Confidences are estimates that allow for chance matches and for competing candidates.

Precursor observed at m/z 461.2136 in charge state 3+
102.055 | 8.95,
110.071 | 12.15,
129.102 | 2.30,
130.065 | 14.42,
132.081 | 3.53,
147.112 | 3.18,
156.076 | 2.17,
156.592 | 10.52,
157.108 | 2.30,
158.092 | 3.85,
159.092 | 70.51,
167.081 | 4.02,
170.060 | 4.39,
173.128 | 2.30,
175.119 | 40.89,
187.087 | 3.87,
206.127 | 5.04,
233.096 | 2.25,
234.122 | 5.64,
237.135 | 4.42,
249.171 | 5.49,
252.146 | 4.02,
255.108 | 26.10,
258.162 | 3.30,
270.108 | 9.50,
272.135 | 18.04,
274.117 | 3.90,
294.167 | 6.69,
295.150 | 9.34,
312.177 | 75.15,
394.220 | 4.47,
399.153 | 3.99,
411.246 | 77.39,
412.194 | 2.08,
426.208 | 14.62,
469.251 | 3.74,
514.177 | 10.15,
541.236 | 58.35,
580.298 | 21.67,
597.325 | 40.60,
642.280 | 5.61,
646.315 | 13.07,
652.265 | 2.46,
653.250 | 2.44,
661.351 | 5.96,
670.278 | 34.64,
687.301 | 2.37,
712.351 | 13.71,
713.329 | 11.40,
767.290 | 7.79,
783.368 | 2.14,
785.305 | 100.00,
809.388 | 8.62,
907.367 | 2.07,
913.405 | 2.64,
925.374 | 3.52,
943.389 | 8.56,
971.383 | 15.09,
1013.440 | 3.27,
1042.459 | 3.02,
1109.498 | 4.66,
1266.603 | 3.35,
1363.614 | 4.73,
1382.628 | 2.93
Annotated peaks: [(175.119, "y1 +R"), (312.177, "y2 +H"), (156.592, "y2(2+)"), (411.246, "y3 +V"), (206.127, "y3(2+)"), (597.325, "y4 +W"), (712.351, "y5 +D"), (1013.440, "y8 +GDE"), (1266.603, "y10 +RP"), (272.135, "b2 +DR"), (426.208, "b4 +PG"), (541.236, "b5 +D"), (670.278, "b6 +E"), (785.305, "b7 +D"), (971.383, "b8 +W"), (157.108, "y1-H2O"), (158.092, "y1-NH3"), (294.167, "y2-H2O"), (295.150, "y2-NH3"), (394.220, "y3-NH3"), (580.298, "y4-NH3"), (412.194, "y6-H2O(2+)"), (255.108, "b2-NH3"), (652.265, "b6-H2O"), (653.250, "b6-NH3"), (767.290, "b7-H2O"), (642.280, "a6"), (943.389, "a8"), (237.135, "internal-VH"), (270.108, "internal-PGD"), (399.153, "internal-PGDE"), (514.177, "internal-PGDED"), (102.055, "imm(E)"), (110.071, "imm(H)"), (159.092, "imm(W)")]
Top candidate: DRPGDEDWVHR
How sure: firm
Next best: nothing close
Calculated monoisotopic mass: 1380.6171 Da
Error: +1.4 ppm
Share of listed intensity explained: 84%

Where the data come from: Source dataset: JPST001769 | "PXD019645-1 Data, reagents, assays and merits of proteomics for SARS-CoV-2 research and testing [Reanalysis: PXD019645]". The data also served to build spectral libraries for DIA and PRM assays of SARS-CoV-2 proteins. The proteins underwent trypsin digestion. The instrument in this experiment was Orbitrap Fusion Lumos.